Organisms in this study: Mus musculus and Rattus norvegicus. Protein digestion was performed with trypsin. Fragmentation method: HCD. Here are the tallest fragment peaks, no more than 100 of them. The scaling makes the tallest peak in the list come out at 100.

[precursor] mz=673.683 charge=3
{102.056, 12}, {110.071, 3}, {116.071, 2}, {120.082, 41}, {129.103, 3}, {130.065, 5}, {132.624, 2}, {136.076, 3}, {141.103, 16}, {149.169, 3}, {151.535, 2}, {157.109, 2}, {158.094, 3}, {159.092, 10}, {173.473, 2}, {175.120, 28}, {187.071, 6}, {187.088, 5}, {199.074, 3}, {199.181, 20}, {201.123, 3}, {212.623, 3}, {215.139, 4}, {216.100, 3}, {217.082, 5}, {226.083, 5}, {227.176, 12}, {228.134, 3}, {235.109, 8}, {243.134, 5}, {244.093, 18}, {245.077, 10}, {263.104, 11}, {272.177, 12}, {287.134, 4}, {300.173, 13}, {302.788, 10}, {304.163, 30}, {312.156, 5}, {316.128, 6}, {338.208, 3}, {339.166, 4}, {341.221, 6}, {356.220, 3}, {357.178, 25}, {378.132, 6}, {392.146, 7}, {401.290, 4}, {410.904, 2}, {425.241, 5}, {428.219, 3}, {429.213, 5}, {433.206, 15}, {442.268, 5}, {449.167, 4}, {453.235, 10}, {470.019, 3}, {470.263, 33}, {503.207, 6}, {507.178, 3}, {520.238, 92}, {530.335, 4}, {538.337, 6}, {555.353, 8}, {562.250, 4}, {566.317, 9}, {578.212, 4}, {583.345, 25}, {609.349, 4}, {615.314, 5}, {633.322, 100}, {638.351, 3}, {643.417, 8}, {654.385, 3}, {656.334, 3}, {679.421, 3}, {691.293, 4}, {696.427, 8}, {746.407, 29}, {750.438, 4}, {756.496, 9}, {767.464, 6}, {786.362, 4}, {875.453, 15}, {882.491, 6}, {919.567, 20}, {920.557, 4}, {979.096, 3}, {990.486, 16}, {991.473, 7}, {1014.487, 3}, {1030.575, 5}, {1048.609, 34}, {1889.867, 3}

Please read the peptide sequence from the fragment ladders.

With m/z 673.683 and charge 3+, the precursor has a neutral mass of 2018.027 Da.

y series (read from the C-terminus; start 19.018, water plus a proton):
y1 175.120: +156.102 = R
y2 304.163: +129.043 = E
y3 433.206: +129.043 = E
y4 520.238: +87.032 = S
y5 633.322: +113.084 = L/I
y6 746.407: +113.085 = L/I
y7 875.453: +129.046 = E
y8 990.486: +115.033 = D
Delta mass, final y ion to intact peptide (MH+): 1028.55 = a gap, left open

b series, N-terminal residue first, counted from a proton (1.007):
b2 227.176: +226.169 = tentatively L/I + L/I
b3 341.221: +114.045 = N
b4 470.263: +129.042 = E
b5 583.345: +113.082 = L/I
b6 696.427: +113.082 = L/I
b7 767.464: +71.037 = A
b8 882.491: +115.027 = D

b 882.491 plus y 990.486 differs from the neutral mass plus two protons by 147.06 = F

Combined: <gap 226.169>NELLADFDELLSEER. These steps give only the mass of each gap. L = Leu or Ile.

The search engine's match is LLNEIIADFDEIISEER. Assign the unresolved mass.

LL accounts for the 226.169 gap (calc. 226.168).
Peptide mass: 2018.021 Da (calculated).

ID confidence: confident
Assigned peaks: 175.120 (y1), 304.163 (y2), 433.206 (y3), 520.238 (y4), 633.322 (y5), 746.407 (y6), 875.453 (y7), 990.486 (y8), 227.176 (b2), 341.221 (b3), 470.263 (b4), 583.345 (b5), 696.427 (b6), 767.464 (b7), 882.491 (b8), 157.109 (y1-H2O), 158.094 (y1-NH3), 287.134 (y2-NH3), 503.207 (y4-NH3), 615.314 (y5-H2O), 453.235 (b4-NH3), 566.317 (b5-NH3), 750.438 (b7-NH3), 199.181 (a2), 442.268 (a4), 555.353 (a5), 187.071 (int AD), 201.123 (int IS), 215.139 (int EI-CO), 216.100 (int NE-CO), 217.082 (int SE), 226.083 (int NE-H2O), 228.134 (int LN), 235.109 (int DF-CO), 243.134 (int EI), 244.093 (int NE), 245.077 (int DE), 263.104 (int DF), 338.208 (int EII-H2O), 339.166 (int LNE-H2O), 356.220 (int EII), 357.178 (int LNE), 378.132 (int DFD), 392.146 (int FDE), 449.167 (int ADFD), 102.056 (E immonium), 120.082 (F immonium)
Apparently also in the isolation window: LWEYLLELLR, 2+, precursor 674.39. Ions: 300.173 (b2), 401.290 (y3), 429.213 (b3), 530.335 (y4), 643.417 (y5), 756.496 (y6), 919.567 (y7), 1048.609 (y8)